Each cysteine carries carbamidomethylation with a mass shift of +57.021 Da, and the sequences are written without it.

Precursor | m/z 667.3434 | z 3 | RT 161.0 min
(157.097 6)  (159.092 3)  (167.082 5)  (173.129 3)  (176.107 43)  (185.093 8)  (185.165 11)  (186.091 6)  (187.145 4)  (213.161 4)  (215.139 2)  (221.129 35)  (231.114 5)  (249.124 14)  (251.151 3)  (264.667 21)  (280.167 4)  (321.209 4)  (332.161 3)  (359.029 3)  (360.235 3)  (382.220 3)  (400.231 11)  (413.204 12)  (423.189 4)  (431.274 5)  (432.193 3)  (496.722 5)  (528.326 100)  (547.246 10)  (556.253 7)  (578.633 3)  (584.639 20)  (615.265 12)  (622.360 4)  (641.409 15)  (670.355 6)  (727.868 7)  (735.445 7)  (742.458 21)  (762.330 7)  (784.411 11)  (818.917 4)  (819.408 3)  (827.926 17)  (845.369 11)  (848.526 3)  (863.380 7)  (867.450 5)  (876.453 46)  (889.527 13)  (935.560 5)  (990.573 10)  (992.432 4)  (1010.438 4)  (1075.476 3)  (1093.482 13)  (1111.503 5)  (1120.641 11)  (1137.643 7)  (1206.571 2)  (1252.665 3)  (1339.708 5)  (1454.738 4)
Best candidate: FTPSLDSDFTFTLPAGRK
Confidence: very strong, 99%
PTMs: none
Bond coverage: 14 of 17
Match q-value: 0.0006
Taxon: Mus musculus
Peptide ends: one end was not made by the enzyme
Order not fixed by the main ion series: F1-T2, G16-K18
Assignments: 360.235 [y3]; 431.274 [y4]; 528.326 [y5]; 264.667 [y5^2]; 641.409 [y6]; 321.209 [y6^2]; 742.458 [y7]; 889.527 [y8]; 990.573 [y9]; 1137.643 [y10]; 1252.665 [y11]; 1339.708 [y12]; 670.355 [y12^2]; 1454.738 [y13]; 727.868 [y13^2]; 784.411 [y14^2]; 827.926 [y15^2]; 876.453 [y16^2]; 584.639 [y16^3]; 249.124 [b2]; 863.380 [b8]; 1111.503 [b10]; 818.917 [y15-H2O^2]; 819.408 [y15-NH3^2]; 867.450 [y16-H2O^2]; 231.114 [b2-H2O]; 845.369 [b8-H2O]; 992.432 [b9-H2O]; 1093.482 [b10-H2O]; 221.129 [a2]; 157.097 [internal PS-CO]; 167.082 [internal PS-H2O]; 185.093 [internal PS]; 187.145 [internal TL-CO]; 215.139 [internal TL]; 382.220 [internal PAGR]; 413.204 [internal PSLD]; 615.265 [internal PSLDSD]

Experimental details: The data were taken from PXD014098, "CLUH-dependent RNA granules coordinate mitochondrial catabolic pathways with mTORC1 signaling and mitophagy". The specimen is from Mus musculus. The sample: material: primary hepatocytes; genotype: liver-specific Cluh knockout. The protease used was trypsin. Fragmentation by HCD; spectra measured on Q Exactive.